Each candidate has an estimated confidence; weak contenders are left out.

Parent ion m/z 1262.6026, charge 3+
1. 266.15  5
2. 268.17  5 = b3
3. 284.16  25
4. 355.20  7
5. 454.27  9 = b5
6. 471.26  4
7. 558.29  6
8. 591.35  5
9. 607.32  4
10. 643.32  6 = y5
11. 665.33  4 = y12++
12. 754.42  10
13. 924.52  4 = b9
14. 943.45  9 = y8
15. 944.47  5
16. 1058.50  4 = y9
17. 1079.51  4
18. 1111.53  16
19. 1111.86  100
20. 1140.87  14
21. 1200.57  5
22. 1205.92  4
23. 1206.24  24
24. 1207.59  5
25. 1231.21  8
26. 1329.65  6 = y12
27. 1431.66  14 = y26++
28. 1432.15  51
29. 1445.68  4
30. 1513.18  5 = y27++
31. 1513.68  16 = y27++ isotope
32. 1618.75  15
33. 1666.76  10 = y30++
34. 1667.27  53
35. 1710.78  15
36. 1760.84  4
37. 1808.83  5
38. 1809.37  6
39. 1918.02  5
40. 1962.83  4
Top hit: AVPVSPPIYPAAVNWFDSSDDLDSALDGKDYAYAR
Reliability: 0.60
Precursor neutral mass: 3784.786 Da

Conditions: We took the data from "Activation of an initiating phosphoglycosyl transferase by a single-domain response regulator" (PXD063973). Taxon: Myxococcus xanthus DK 1622. Conditions of this sample: strain: DK1622 background; material: cells. The proteins underwent trypsin digestion. The measurements used Orbitrap Exploris 480 as the mass spectrometer and HCD for fragmentation.